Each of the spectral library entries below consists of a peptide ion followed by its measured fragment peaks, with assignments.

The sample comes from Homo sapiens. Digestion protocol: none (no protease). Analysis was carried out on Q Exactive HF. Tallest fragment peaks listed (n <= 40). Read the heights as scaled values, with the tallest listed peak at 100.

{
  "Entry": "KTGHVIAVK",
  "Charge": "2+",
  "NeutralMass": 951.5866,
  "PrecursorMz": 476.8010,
  "msms": [[129.102, 47, "y_1-18"], [130.086, 4, "y_1-17"], [136.076, 3], [143.118, 2], [147.113, 11, "y_1"], [178.151, 5], [182.082, 2], [200.140, 2], [226.155, 7], [246.182, 5, "y_2"], [257.198, 2], [317.219, 3, "y_3"], [395.204, 2, "int TGHV"], [403.748, 2, "b_8^2+"], [430.303, 2, "y_4"], [449.495, 2], [467.797, 4, "precursor-18^2+"], [508.290, 2], [523.300, 3, "b_5"], [529.373, 3, "y_5"], [544.303, 3], [553.633, 2], [553.967, 2], [559.636, 2], [577.347, 3], [579.328, 3], [585.385, 3], [636.320, 2], [636.384, 3, "b_6"], [678.395, 4], [707.422, 22, "b_7"], [723.454, 15, "y_7"], [778.497, 3, "a_8"], [783.357, 2], [806.491, 16, "b_8"], [824.502, 33, "y_8"], [935.570, 14], [952.493, 9], [952.534, 12], [952.596, 100, "precursor"]]
}
ID confidence: 99%